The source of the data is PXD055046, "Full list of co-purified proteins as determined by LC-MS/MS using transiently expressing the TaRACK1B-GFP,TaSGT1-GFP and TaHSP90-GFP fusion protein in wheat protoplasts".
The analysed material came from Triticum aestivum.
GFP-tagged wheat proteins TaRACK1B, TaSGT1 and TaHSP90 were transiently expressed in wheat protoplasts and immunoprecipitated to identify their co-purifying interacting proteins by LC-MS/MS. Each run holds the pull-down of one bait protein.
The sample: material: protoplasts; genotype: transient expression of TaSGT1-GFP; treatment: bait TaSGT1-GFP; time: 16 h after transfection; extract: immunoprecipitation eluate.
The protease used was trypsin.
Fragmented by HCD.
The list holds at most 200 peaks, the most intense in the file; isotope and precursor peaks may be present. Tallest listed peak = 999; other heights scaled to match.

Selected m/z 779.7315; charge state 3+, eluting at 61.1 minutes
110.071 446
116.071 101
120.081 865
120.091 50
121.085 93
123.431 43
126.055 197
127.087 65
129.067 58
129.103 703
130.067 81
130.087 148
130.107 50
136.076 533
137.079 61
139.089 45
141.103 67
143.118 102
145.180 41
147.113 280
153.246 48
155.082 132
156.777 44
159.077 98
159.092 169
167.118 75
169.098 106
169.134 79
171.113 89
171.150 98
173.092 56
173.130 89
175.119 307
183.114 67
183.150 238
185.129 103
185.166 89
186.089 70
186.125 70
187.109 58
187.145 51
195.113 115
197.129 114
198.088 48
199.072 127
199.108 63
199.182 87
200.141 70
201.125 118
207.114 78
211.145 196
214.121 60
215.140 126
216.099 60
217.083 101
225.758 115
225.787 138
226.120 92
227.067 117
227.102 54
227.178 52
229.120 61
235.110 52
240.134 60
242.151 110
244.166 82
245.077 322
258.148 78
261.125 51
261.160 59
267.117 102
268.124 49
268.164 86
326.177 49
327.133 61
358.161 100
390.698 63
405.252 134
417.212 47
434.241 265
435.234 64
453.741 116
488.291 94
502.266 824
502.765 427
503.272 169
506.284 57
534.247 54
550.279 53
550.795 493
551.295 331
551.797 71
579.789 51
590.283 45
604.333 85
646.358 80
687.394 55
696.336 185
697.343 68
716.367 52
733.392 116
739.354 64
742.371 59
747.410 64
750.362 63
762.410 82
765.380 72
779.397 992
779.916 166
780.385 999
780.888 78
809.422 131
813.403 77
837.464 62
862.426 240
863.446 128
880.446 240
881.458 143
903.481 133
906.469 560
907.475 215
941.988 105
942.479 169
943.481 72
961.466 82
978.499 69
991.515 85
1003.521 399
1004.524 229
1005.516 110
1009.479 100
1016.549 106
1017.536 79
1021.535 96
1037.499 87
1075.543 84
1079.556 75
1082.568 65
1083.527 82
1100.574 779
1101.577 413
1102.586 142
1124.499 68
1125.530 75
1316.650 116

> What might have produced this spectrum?
EDLPPPLTSASEPPPLFDGTTR
Match confidence: strong, 90%

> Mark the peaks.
{"120.081": "Imm-F", "502.266": "y9^2+", "1100.574": "y10", "906.469": "y8", "550.795": "y10^2+", "502.765": "y9^2+ 13C", "1101.577": "y10 13C", "1003.521": "y9", "551.295": "y10^2+ 13C", "245.077": "b2", "175.119": "y1", "434.241": "y4", "183.150": "int. LP-CO", "1004.524": "y9 13C", "907.475": "y8 13C", "211.145": "int. LP", "696.336": "y6", "1102.586": "y10 13C2", "405.252": "int. LPPP", "809.422": "y7", "863.446": "b8", "215.140": "int. LT", "201.125": "int. DL-CO", "227.067": "b2-H2O", "1316.650": "y12", "453.741": "y8^2+", "195.113": "int. PP", "197.129": "int. LT-H2O", "941.988": "y18^2+", "217.083": "a2", "358.161": "b3", "159.077": "int. SA", "1021.535": "b10", "121.085": "Imm-F 13C", "762.410": "b7", "167.118": "int. PP-CO", "551.797": "y10^2+ 13C2", "697.343": "y6 13C", "1082.568": "y10-H2O", "199.108": "int. EP-CO", "229.120": "int. DL", "261.160": "int. LF", "227.102": "int. EP", "187.145": "int. LT-CO", "417.212": "y4-NH3"}

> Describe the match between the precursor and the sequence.
The expected m/z is 779.7251, making the error +8.1 ppm.

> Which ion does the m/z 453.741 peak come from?
m/z 453.741 represents y8^2+, namely the last 8 residues (PLFDGTTR), charge 2+.

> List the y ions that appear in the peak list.
y1, y4, y6, y7, y8, y9, y10, y12 and y18.